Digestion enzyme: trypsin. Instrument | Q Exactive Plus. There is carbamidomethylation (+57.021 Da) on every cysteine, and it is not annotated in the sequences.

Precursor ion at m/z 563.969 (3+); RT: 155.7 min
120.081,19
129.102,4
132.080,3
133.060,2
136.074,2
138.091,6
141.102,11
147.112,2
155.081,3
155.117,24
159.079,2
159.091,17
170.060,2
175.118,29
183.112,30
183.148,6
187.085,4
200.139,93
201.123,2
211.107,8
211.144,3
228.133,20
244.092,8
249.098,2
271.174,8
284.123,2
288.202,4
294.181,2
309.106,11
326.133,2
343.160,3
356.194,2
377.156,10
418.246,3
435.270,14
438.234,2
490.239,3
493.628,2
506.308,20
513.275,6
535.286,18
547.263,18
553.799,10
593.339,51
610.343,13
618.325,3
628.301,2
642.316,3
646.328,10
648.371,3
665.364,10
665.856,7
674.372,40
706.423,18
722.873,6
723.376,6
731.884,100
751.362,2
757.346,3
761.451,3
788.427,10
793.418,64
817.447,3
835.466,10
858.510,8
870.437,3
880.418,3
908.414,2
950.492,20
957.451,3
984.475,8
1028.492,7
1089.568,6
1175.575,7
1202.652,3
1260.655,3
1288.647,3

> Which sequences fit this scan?
NLDQLRDELSAFIR [99%]

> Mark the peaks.
120.081 [imm F] | 175.118 [y1] | 183.112 [internal LS-H2O] | 200.139 [a2] | 201.123 [internal LS] | 211.107 [b2-NH3] | 228.133 [b2] | 244.092 [internal DQ] | 271.174 [y2-NH3] | 288.202 [y2] | 326.133 [b3-NH3] | 343.160 [b3] | 418.246 [y3-NH3] | 435.270 [y3] | 506.308 [y4] | 513.275 [internal DQLR] | 553.799 [y9^2] | 593.339 [y5] | 610.343 [y10^2] | 665.364 [y11-H2O^2] | 665.856 [y11-NH3^2] | 674.372 [y11^2] | 706.423 [y6] | 722.873 [y12-H2O^2] | 723.376 [b6-NH3] | 731.884 [y12^2] | 788.427 [y13^2] | 835.466 [y7] | 950.492 [y8] | 984.475 [b8] | 1089.568 [y9-NH3] | 1202.652 [y10-NH3]

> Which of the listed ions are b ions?
b2, b3 and b8.

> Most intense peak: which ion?
Ion y12^2 is the peak at m/z 731.884: the last 12 residues (DQLRDELSAFIR), charge 2+.

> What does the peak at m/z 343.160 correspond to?
What appears at m/z 343.160 is b3, namely the first 3 residues (NLD), charge 1+.